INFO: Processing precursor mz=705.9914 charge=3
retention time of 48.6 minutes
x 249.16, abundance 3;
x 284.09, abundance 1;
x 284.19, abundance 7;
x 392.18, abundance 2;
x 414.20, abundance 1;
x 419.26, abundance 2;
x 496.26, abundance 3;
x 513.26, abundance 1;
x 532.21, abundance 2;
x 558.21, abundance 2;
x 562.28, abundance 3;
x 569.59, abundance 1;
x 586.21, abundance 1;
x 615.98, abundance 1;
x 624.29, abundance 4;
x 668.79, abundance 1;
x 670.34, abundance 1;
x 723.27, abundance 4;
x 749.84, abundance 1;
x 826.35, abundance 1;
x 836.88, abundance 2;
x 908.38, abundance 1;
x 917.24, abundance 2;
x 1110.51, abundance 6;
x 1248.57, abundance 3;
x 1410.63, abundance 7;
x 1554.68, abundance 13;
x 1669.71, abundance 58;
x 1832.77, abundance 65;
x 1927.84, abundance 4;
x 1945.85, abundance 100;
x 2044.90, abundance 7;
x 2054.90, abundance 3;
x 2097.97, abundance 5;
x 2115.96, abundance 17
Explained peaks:
284.19 → b3
392.18 → internal LYD
496.26 → y4
562.28 → b5
624.29 → y11 2+
826.35 → y15-H2O 2+
908.38 → y16-NH3 2+
1110.51 → y10
1410.63 → y12
1554.68 → y14
1669.71 → y15
1832.77 → y16
1927.84 → y17-H2O
1945.85 → y17
2044.90 → y18
2115.96 → prec
Likeliest peptide: AVLYDGSYHPVDSSEMAFK [very high]
Formula: C95H138N22O31S
Matched intensity: 89%
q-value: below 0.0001
Measured neutral mass: 2114.952 Da

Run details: Proteins were cut into peptides with trypsin.